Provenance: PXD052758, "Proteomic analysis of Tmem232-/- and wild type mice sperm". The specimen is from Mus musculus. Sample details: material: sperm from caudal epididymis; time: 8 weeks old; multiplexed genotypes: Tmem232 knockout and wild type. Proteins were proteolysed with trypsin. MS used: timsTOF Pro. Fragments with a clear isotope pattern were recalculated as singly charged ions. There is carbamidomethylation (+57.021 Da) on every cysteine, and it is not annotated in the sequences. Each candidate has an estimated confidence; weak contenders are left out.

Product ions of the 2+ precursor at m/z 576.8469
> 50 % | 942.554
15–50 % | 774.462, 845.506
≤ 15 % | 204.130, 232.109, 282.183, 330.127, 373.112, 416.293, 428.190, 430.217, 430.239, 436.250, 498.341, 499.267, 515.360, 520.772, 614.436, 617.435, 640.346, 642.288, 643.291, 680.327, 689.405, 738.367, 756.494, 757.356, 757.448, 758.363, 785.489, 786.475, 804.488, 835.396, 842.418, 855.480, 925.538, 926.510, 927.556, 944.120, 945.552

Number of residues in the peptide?
10 residues.

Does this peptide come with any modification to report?
Nope.

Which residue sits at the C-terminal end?
Arginine, i.e. R.

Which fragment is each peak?
416.293 y3 +LKR
515.360 y4 +V
614.436 y5 +V
774.462 y6 +C
845.506 y7 +A
942.554 y8 +P
498.341 y4-NH3
757.448 y6-NH3
925.538 y8-NH3
640.346 internal PACVVL

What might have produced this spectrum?
PIPACVVLKR
Assignment confidence: confident
Could also be: none close

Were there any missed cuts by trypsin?
No cut occurred after K9, so the count is 1.